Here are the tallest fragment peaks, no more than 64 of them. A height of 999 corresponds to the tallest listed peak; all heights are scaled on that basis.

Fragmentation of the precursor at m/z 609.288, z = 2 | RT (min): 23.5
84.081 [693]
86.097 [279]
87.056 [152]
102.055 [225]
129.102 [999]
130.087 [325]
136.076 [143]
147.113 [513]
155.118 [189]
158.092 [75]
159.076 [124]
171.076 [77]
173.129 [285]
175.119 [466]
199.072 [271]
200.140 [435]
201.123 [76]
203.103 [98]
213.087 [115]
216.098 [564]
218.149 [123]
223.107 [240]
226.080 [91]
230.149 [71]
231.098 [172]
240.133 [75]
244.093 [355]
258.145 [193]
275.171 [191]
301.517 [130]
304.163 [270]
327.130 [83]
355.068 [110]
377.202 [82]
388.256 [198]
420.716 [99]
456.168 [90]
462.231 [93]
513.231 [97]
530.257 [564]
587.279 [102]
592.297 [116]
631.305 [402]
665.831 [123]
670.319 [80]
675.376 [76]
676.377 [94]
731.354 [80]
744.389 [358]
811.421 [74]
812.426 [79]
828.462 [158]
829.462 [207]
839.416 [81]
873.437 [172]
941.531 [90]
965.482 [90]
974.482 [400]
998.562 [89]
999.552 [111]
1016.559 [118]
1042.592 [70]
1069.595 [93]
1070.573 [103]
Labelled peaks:
86.10: L/I immonium
87.06: a1
102.06: E immonium
158.09: y1-NH3
175.12: y1
216.10: a2
226.08: b2-H2O
244.09: b2
304.16: y2
327.13: b3-H2O
456.17: b4-H2O
513.23: y4-NH3
530.26: y4
631.31: y5
744.39: y6
873.44: y7
974.48: y8
Candidates:
1. [+57.0215]-GETELTPEER | tentative
2. GE[+57.0215]TELTPEER | doubtful

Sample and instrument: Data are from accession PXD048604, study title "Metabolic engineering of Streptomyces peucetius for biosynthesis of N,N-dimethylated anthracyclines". Organism(s): Streptomyces peucetius subsp. caesius. Proteins were proteolysed with trypsin. Acquired on Q Exactive HF with HCD.